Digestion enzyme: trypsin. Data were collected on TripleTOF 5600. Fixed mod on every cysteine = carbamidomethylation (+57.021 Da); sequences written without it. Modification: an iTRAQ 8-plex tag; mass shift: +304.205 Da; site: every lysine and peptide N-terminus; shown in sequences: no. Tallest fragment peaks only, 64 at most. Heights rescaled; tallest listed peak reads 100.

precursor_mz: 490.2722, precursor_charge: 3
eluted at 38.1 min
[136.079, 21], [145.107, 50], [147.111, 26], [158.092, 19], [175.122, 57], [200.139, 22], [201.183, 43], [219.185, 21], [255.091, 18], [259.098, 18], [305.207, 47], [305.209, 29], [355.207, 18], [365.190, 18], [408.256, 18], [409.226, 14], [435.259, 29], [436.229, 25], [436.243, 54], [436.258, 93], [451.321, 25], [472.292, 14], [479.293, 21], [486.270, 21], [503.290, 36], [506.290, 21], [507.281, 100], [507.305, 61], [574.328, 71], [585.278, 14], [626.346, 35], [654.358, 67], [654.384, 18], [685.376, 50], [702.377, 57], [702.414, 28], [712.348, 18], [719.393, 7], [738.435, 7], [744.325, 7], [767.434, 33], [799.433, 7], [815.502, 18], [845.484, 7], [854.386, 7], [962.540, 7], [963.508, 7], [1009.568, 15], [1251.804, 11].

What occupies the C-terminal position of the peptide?
R, arginine.

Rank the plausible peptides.
1) MAFLQANITR - secure

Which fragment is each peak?
y1 +R = 175.122 | y4 +NIT = 503.290 | y5 +A = 574.328 | y6 +Q = 702.377 | y8 +FL = 962.540 | b1 +M = 436.258 | b2 +A = 507.281 | b3 +F = 654.358 | b4 +L = 767.434 | y1-NH3 = 158.092 | y4-NH3 = 486.270 | y6-NH3 = 685.376 | a1 = 408.256 | a2 = 479.293 | tag ion = 305.209